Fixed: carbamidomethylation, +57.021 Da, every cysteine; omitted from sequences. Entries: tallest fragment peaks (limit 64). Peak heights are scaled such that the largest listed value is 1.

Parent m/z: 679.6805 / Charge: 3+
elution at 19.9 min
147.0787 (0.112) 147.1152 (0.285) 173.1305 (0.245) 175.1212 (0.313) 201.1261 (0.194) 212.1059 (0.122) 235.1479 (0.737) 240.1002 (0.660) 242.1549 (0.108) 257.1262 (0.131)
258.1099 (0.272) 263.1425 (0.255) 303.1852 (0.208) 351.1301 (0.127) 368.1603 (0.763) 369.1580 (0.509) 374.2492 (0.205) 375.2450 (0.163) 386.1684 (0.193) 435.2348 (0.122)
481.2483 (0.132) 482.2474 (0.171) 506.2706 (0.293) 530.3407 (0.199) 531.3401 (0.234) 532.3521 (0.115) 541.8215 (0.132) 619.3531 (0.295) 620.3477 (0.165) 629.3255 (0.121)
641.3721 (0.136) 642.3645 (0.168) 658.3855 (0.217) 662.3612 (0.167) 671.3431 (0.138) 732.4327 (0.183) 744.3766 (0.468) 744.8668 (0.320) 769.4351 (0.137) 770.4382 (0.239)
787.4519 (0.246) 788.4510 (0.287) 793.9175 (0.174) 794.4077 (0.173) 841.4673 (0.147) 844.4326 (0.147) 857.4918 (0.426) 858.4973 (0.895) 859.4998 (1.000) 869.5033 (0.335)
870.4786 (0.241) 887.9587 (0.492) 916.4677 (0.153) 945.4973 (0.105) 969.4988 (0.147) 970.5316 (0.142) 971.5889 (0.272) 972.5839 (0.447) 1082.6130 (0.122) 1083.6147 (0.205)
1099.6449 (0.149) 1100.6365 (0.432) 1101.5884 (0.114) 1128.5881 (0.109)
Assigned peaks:
* 175.1212 = y1
* 235.1479 = a2
* 263.1425 = b2
* 506.2706 = y4
* 619.3531 = y5
* 629.3255 = y10^2
* 732.4327 = y6
* 744.3766 = y12^2
* 793.9175 = y13^2
* 844.4326 = y14^2
* 869.5033 = y7
* 887.9587 = y15^2
* 1128.5881 = y9
Proposed sequence: VYSTVTEECVHILHGHR, confident, 99%
PTMs: only the fixed ones
Theoretical neutral mass: 2035.9898 Da
Mass error: +14.7 ppm
Organism: Homo sapiens
Stretches of unproven order: V1-Y2, T6-E7, C9-V10, H14-H16

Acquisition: Source organism: Homo sapiens. Sample details: strain: HK-2; material: cells; treatment: sodium oxalate. The digesting enzyme was trypsin. How were the spectra acquired? On Q Exactive, using HCD.